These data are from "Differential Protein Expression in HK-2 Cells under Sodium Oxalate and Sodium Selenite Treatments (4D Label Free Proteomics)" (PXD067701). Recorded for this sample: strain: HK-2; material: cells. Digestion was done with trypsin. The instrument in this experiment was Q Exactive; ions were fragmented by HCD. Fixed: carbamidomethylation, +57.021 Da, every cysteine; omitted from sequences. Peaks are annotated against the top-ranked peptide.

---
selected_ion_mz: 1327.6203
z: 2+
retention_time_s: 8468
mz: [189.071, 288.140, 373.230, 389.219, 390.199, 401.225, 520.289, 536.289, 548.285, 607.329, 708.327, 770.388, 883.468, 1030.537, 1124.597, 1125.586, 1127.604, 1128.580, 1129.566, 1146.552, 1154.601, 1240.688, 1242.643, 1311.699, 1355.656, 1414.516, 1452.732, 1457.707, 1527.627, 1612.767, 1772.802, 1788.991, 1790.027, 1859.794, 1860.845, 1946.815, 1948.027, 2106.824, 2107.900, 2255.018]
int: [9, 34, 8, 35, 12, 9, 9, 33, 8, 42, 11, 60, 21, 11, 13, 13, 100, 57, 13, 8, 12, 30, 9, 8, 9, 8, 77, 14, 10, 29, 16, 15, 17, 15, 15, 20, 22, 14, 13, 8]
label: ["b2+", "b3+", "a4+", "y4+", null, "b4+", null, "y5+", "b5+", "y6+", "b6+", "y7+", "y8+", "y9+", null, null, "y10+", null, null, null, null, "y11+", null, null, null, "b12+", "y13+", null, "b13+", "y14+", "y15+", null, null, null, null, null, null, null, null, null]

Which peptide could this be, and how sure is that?
MGVLFCSSCCPDLPFIYAFGGQK
ID confidence: confident
Other possibilities: -

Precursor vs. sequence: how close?
Error in ppm: +15.9 (calculated m/z 1327.5991).